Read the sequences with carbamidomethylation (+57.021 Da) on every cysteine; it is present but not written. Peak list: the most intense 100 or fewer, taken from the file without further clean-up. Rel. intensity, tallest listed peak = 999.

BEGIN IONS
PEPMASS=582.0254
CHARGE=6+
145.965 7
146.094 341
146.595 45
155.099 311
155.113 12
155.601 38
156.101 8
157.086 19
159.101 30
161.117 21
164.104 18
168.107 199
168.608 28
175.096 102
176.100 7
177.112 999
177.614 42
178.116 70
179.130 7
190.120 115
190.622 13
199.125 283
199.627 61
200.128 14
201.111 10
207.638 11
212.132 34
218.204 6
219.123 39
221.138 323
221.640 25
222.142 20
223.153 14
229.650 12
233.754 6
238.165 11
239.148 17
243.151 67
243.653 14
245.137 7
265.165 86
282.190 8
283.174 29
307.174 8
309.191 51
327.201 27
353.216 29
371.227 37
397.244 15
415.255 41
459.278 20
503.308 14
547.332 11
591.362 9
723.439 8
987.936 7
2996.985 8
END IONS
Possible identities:
1. LVEVQVVLILAYCSIILLGVVGNSLVIHVIIK [toss-up]
Observed mass: 3486.109 Da
Fragment matches: -

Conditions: This sample is of Cricetulus griseus origin. Experimental condition: strain: CHO cells; material: cells; extract: membrane fraction. Proteolysis: trypsin. Acquired on Q Exactive HF. Fragment m/z values are singly charged equivalents where a charge could be assigned, and as recorded otherwise.